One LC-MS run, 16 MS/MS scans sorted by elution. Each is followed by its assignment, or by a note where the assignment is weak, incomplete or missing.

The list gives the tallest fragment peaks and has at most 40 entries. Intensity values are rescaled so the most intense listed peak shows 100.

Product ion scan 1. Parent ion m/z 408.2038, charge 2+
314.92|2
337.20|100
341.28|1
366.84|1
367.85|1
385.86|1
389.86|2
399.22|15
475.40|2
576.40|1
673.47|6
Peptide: AAPTGNER (fairly high, 90%)
Modifications: none | Chemical formula: C32H54N12O13 | Intensity explained: 93% | Measured neutral mass: 814.393 Da | Residues whose order the peaks leave open: P3-T4, G5-R8
Peak labels: y6++ = 337.20, b4 = 341.28, prec-H2O++ = 399.22, y4 = 475.40, y6 = 673.47

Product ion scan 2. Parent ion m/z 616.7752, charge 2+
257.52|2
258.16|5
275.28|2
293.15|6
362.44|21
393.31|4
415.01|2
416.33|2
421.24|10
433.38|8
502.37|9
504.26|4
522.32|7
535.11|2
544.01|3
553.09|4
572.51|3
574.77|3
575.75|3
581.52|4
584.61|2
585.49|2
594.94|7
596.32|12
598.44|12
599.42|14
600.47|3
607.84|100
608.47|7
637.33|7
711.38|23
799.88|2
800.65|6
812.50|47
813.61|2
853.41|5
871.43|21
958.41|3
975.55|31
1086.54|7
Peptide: AGEYTDYASQK (high, 99%)
Modifications: none | Chemical formula: C53H77N13O21 | Intensity explained: 76% | Measured neutral mass: 1231.536 Da | Residues whose order the peaks leave open: G2-E3, Q10-K11
Peak labels: b3 = 258.16, y2 = 275.28, y3 = 362.44, a4 = 393.31, y4-NH3 = 416.33, b4 = 421.24, y4 = 433.38, b5-H2O = 504.26, b5 = 522.32, y10++ = 581.52, y5 = 596.32, prec-H2O++ = 607.84, b6 = 637.33, y6 = 711.38, y7 = 812.50, y7 isotope = 813.61, b8-H2O = 853.41, b8 = 871.43, b9 = 958.41, y8 = 975.55

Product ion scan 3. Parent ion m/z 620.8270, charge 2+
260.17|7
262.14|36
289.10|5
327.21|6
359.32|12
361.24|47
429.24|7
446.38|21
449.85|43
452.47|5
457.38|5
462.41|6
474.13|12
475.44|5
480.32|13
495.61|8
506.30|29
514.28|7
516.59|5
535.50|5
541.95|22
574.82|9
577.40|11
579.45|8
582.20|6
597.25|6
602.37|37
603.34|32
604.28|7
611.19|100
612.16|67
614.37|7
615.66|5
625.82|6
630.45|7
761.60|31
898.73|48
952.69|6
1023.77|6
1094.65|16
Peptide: SAALHMNINAAK (high, 99%)
Modifications: none | Chemical formula: C52H89N17O16S | Intensity explained: 35% | Measured neutral mass: 1239.639 Da | Residues whose order the peaks leave open: I8-N9
Peak labels: y3 = 289.10, y8++ = 449.85, a5 = 452.47, b5-H2O = 462.41, b5 = 480.32, y9++ = 506.30, y5 = 516.59, y10++ = 541.95, y11++ = 577.40, y6 = 630.45, y7 = 761.60, y8 = 898.73, b9 = 952.69, b10 = 1023.77, b11 = 1094.65

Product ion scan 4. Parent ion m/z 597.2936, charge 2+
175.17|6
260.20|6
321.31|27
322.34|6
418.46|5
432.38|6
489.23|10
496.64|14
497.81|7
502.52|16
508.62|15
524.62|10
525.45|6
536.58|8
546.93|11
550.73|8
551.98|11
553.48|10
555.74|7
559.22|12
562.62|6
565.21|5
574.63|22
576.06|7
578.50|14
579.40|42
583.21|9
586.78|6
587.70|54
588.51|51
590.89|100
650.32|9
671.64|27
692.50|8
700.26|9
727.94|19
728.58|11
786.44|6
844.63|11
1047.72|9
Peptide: DYAGDAVQNIK (fairly high, 90%)
Modifications: none | Chemical formula: C51H80N14O19 | Intensity explained: 8% | Measured neutral mass: 1192.573 Da | Residues whose order the peaks leave open: D1-A3, G4-V7, Q8-N9
Peak labels: y2 = 260.20, y4 = 502.52, b7 = 692.50, y8 = 844.63, b10 = 1047.72

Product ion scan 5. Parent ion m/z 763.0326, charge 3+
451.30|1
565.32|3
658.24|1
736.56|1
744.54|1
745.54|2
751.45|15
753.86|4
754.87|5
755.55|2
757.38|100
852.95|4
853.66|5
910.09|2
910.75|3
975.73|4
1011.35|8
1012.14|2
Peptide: EHAMNPVPQFTSPDYKPSNK (fairly high, 90%)
Modifications: none | Chemical formula: C101H151N27O32S | Intensity explained: 86% | Measured neutral mass: 2286.076 Da | Residues whose order the peaks leave open: E1-H2, P6-V7, P8-K20
Peak labels: b5-H2O = 565.32, a7 = 751.45, y13++ = 754.87, prec-H2O+++ = 757.38, y15++ = 852.95, y16++ = 910.09, y17++ = 975.73, y18++ = 1011.35

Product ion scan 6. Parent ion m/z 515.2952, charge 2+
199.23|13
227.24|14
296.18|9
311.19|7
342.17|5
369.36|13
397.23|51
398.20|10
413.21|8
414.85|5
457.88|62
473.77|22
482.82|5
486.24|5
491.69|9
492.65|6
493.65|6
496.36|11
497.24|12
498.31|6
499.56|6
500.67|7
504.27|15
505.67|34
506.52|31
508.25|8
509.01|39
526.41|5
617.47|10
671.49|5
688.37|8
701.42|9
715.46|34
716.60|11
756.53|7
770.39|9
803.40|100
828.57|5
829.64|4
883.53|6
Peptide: LLDAIEDLK (medium, 75%); or ILDAIEDLK (very low, 20%)
These differ only by I and L, which have the same mass.
Measured neutral mass: 1028.576 Da
Peak labels, assuming the first: a2 = 199.23, b2 = 227.24, b3 = 342.17, b4 = 413.21, y4-H2O = 486.24, y4 = 504.27, b5-H2O = 508.25, b5 = 526.41, y5 = 617.47, y6-NH3 = 671.49, y6 = 688.37, b7 = 770.39, y7 = 803.40, b8 = 883.53

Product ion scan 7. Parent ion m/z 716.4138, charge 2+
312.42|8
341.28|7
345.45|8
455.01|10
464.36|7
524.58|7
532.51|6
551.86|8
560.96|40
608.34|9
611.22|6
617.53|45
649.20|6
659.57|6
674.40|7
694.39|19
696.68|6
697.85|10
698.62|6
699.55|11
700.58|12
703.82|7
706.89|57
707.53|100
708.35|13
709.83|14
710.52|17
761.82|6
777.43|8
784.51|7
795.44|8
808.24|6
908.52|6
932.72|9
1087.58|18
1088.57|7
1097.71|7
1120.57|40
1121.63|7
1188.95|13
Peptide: TPLPDLVTIHTPK (low, 50%); or TPLPDIVTIHTPK (low, 50%)
These differ only by I and L, which have the same mass.
Measured neutral mass: 1430.813 Da
Peak labels, assuming the first: b3 = 312.42, y3 = 345.45, y8++ = 455.01, y4-H2O = 464.36, b5 = 524.58, y10++ = 560.96, y11-H2O++ = 608.34, y11++ = 617.53, y6 = 696.68, prec-H2O++ = 707.53, y7-H2O = 777.43, y7 = 795.44, y8 = 908.52, b9-H2O = 932.72, b10 = 1087.58, b10 isotope = 1088.57, y10 = 1120.57, y10 isotope = 1121.63, b11 = 1188.95

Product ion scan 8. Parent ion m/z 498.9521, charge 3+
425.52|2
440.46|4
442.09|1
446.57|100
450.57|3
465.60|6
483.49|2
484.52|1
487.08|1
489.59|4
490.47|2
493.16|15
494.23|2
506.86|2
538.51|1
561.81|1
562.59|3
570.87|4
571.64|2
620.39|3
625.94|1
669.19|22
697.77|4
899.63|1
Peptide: TGPVQLPYTLLHR (high, 99%)
Modifications: none | Chemical formula: C69H111N19O18 | Intensity explained: 84% | Measured neutral mass: 1493.834 Da | Residues whose order the peaks leave open: P7-L10, L11-R13
Peak labels: y3 = 425.52, y11+++ = 446.57, y7++ = 450.57, b5 = 483.49, prec-H2O+++ = 493.16, y9++ = 570.87, y10++ = 620.39, y11++ = 669.19, y12++ = 697.77, y7 = 899.63

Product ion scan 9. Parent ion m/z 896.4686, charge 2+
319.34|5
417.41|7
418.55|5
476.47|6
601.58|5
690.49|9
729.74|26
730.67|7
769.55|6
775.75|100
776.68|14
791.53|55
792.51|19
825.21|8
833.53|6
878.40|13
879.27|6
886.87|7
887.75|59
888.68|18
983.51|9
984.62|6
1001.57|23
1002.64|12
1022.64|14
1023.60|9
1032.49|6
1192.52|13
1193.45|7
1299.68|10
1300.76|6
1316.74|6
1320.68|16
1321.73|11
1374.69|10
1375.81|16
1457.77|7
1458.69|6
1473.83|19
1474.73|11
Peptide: SGIDVQC(cam)QIPLYVATK (fairly high, 90%)
Modifications: carbamidomethylation on C7 | Chemical formula: C79H130N20O25S | Intensity explained: 45% | Measured neutral mass: 1790.923 Da | Residues whose order the peaks leave open: S1-V5, C7-I9, P10-Y12, A14-K16
Peak labels: y3 = 319.34, y7 = 791.53, y7 isotope = 792.51, prec-H2O++ = 887.75, b9-H2O = 983.51, b9 = 1001.57, b9 isotope = 1002.64, y10 = 1192.52, y10 isotope = 1193.45, y11 = 1320.68, y11 isotope = 1321.73, b12 = 1374.69, b13 = 1473.83, b13 isotope = 1474.73

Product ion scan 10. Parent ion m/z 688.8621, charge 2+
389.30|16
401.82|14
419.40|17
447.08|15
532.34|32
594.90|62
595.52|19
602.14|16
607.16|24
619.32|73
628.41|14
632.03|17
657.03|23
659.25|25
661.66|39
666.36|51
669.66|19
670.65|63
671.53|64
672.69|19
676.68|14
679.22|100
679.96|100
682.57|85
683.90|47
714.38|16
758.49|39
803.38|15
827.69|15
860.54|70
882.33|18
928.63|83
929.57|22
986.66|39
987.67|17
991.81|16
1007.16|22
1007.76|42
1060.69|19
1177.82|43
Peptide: AQGLFGLASLEDR (high, 99%)
Modifications: none | Chemical formula: C60H97N17O20 | Intensity explained: 30% | Measured neutral mass: 1375.710 Da | Residues whose order the peaks leave open: A1-Q2, G3-L4, L7-A8, E11-R13
Peak labels: y3 = 419.40, y4 = 532.34, y5 = 619.32, prec-H2O++ = 679.96, b8 = 758.49, y7 = 803.38, y8 = 860.54, y9 = 1007.76, y11 = 1177.82

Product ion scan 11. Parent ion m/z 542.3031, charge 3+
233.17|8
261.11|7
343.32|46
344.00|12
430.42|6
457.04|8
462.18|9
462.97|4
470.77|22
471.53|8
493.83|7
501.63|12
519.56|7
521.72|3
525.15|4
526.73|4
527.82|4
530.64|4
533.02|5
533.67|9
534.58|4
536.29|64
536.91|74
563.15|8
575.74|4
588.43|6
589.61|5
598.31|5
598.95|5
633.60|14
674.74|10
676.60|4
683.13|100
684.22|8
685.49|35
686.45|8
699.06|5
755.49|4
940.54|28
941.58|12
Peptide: LFPHLFGQPSAALAR (high, 99%)
Modifications: none | Chemical formula: C77H117N21O18 | Intensity explained: 66% | Measured neutral mass: 1623.887 Da | Residues whose order the peaks leave open: L1-F2, P3-F6, G7-Q8, A12-R15
Peak labels: a2 = 233.17, b2 = 261.11, y7++ = 343.32, y4 = 430.42, b8-H2O++ or b8-NH3++ = 462.18, b8++ = 470.77, y5 = 501.63, b9++ = 519.56, prec-H2O+++ = 536.29, b10++ = 563.15, y6 = 588.43, b11++ = 598.31, y13++ = 683.13, y7 = 685.49, y7 isotope = 686.45, b6 = 755.49, b8 = 940.54, b8 isotope = 941.58

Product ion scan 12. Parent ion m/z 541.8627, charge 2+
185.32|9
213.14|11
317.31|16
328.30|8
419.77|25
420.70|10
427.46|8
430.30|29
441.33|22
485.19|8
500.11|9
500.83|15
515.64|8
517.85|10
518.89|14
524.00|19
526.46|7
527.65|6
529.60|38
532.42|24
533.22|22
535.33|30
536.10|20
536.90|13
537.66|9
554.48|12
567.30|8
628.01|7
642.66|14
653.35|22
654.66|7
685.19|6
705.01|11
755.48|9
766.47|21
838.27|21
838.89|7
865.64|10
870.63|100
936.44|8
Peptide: VIDLLVIVAK (high, 99%)
Modifications: none | Chemical formula: C52H95N11O13 | Intensity explained: 50% | Measured neutral mass: 1081.711 Da | Residues whose order the peaks leave open: V1-I2, A9-K10
Peak labels: a2 = 185.32, b2 = 213.14, y3 = 317.31, b3 = 328.30, y4 = 430.30, b4 = 441.33, a5 = 526.46, y5 = 529.60, b5 = 554.48, y6 = 642.66, b6 = 653.35, y7 = 755.48, b7 = 766.47, b8 = 865.64, y8 = 870.63

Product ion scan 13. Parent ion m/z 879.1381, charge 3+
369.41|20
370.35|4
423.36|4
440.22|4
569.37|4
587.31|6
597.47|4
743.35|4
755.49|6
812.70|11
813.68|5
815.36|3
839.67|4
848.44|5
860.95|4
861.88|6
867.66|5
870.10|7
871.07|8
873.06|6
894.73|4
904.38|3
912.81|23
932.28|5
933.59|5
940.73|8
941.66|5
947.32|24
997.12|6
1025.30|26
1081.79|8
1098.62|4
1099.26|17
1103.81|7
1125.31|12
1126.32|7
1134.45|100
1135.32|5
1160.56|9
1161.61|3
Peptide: ATSTLLGVPLGHNSSFLQGPAFAPPR (fairly high, 90%)
Modifications: none | Chemical formula: C120H187N33O34 | Intensity explained: 65% | Measured neutral mass: 2634.392 Da | Residues whose order the peaks leave open: A1-L5, L6-V8, P9-L17, P20-F22, P24-R26
Peak labels: y3 = 369.41, y3 isotope = 370.35, y4-NH3 = 423.36, y4 = 440.22, b8 = 743.35, y7 = 755.49, y8 = 812.70, b18++ = 912.81, y9 = 940.73, y9 isotope = 941.66, y18++ = 947.32, y20++ or b21++ = 1025.30, y21++ = 1081.79, b22++ = 1098.62, b23-H2O++ = 1125.31, b23++ = 1134.45

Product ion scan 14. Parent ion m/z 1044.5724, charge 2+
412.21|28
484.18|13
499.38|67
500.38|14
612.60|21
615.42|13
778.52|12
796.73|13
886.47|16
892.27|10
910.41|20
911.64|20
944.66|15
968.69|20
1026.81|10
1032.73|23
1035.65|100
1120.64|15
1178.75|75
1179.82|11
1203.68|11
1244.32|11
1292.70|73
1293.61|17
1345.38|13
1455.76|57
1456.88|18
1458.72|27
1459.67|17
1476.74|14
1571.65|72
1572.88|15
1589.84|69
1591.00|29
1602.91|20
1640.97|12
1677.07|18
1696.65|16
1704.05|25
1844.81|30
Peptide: ISIATFYNPIGDAIISPAPK (high, 99%)
Modifications: none | Chemical formula: C98H154N22O28 | Intensity explained: 78% | Measured neutral mass: 2087.130 Da | Residues whose order the peaks leave open: I1-S2, I3-A4, Y7-N8, P9-I10, A13-I14, P17-A18, P19-K20
Peak labels: y4 = 412.21, y5 = 499.38, y5 isotope = 500.38, y6 = 612.60, b6-H2O = 615.42, b7-H2O or y8-H2O = 778.52, y8 = 796.73, b8 = 910.41, y9 = 911.64, y18++ = 944.66, y10 = 968.69, prec-H2O++ = 1035.65, b10 = 1120.64, y12 = 1178.75, y12 isotope = 1179.82, y13 or b12 = 1292.70, y14 = 1455.76, y14 isotope = 1456.88, b14-H2O = 1458.72, b14-H2O isotope = 1459.67, b14 = 1476.74, b15 = 1589.84, b15 isotope = 1591.00, y15 = 1602.91, b16 = 1677.07, y16 = 1704.05, b18 = 1844.81

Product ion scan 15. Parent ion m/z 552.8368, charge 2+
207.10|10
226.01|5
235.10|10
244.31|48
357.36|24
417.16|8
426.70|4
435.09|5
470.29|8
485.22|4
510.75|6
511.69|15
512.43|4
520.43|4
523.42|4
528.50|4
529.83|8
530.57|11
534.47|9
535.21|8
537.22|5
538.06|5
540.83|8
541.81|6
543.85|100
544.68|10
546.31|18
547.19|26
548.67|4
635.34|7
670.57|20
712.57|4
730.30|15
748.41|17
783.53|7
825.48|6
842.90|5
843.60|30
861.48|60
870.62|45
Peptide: SFSLLSLLPK (high, 99%)
Modifications: none | Chemical formula: C53H89N11O14 | Intensity explained: 67% | Measured neutral mass: 1103.659 Da | Residues whose order the peaks leave open: S1-F2, L5-S6, P9-K10
Peak labels: a2 = 207.10, b2 = 235.10, y2 = 244.31, y3 = 357.36, b4-H2O = 417.16, b4 = 435.09, y4 = 470.29, prec-H2O++ = 543.85, b6 = 635.34, y6 = 670.57, b7 = 748.41, y7 = 783.53, b8-H2O = 843.60, b8 = 861.48, y8 = 870.62

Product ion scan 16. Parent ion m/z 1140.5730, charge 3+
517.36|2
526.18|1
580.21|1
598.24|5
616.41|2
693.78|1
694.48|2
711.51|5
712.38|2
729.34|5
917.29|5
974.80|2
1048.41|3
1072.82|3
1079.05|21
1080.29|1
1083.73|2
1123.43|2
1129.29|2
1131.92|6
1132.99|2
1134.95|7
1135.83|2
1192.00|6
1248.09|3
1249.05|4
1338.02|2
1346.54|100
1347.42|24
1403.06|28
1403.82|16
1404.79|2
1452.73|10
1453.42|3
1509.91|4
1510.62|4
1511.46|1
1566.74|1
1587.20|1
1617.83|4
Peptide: SVSQDVLPVLTDAFDGNILSLEFDNFAEVHK (fairly high, 90%)
Modifications: none | Chemical formula: C154H235N37O51 | Intensity explained: 59% | Measured neutral mass: 3418.697 Da | Residues whose order the peaks leave open: S1-Q4, P8-V9, T11-D12, F14-D15, G16-K31
Peak labels: b6-H2O = 598.24, b7-H2O = 711.51, b7 = 729.34, y16++ = 917.29, y18++ = 1048.41, y19++ = 1083.73, y21++ = 1192.00, y22++ = 1248.09, y24++ = 1346.54, y25++ = 1403.06, y26++ = 1452.73, y27++ = 1509.91

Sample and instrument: Sample conditions: organism: Glycine max (soybean). Digest: trypsin. What were the spectra measured on? LTQ Orbitrap. MS2 resolution: low (0.5 m/z tolerance).